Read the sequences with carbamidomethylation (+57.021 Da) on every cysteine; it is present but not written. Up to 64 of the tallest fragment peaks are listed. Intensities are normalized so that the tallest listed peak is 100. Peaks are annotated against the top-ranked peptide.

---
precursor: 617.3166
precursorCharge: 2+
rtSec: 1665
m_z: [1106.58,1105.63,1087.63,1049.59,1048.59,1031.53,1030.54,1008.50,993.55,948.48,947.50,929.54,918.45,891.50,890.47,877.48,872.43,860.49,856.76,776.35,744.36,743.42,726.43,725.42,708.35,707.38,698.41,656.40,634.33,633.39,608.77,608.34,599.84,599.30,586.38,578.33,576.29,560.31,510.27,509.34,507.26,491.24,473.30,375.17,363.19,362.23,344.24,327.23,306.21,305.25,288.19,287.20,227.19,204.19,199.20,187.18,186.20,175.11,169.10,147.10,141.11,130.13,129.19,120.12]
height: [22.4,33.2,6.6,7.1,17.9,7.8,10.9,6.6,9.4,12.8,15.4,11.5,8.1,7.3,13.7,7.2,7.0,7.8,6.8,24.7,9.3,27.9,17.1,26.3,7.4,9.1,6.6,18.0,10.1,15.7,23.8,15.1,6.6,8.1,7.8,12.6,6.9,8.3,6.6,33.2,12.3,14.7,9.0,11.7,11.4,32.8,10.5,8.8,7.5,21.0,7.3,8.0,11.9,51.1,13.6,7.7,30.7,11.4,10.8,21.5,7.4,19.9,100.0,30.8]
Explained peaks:
147.10  y1
204.19  y2
305.25  y3
362.23  y4
509.34  y5
656.40  y6
743.42  y7
890.47  y8
947.50  y9
1048.59  y10
1105.63  y11
186.20  b2
287.20  b3
344.24  b4
491.24  b5
578.33  b6
725.42  b7
929.54  b9
1030.54  b10
129.19  y1-H2O
169.10  b2-NH3
327.23  b4-NH3
473.30  b5-H2O
560.31  b6-H2O
707.38  b7-H2O
608.34  prec-H2O++
120.12  Imm-F
363.19  y4 M+1
510.27  y5 M+1
744.36  y7 M+1
891.50  y8 M+1
1049.59  y10 M+1
1106.58  y11 M+1
Potential peptides:
1. KGTGFSFFGTGK (secure, 99%)
Modified residues: none
Chemical formula: C58H84N14O16
Theoretical neutral mass: 1232.6190 Da
Explained intensity: 67%
Bond coverage: 11 of 11
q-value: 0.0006
From protein: Uncharacterized protein (CHLRE_02g081250v5, A0A2K3E0L8)
Residues: 509-520
Measured neutral mass: 1232.619 Da

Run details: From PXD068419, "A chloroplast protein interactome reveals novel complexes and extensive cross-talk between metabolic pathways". The sample was taken from Chlamydomonas reinhardtii. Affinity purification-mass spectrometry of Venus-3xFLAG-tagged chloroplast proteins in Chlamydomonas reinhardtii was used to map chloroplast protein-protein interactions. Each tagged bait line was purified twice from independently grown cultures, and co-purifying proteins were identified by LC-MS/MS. Cryo-ground cells, digitonin solubilization, anti-FLAG magnetic bead pull-down with 3xFLAG peptide elution, short SDS-PAGE, in-gel trypsin digestion; nanoLC C18 30-min gradient, Orbitrap Fusion Lumos DDA positive mode, HCD ion-trap MS2. Sample details: material: cells; genotype: expressing Venus-3xFLAG-tagged chloroplast protein; treatment: anti-FLAG affinity purification; medium: TP medium, air bubbling, 150 umol photons m-2 s-1 light; extract: FLAG pull-down eluate, in-gel tryptic digest. Cleavage enzyme: trypsin. Note that the instrument was Orbitrap Fusion Lumos. MS2 resolution: low (0.5 m/z tolerance).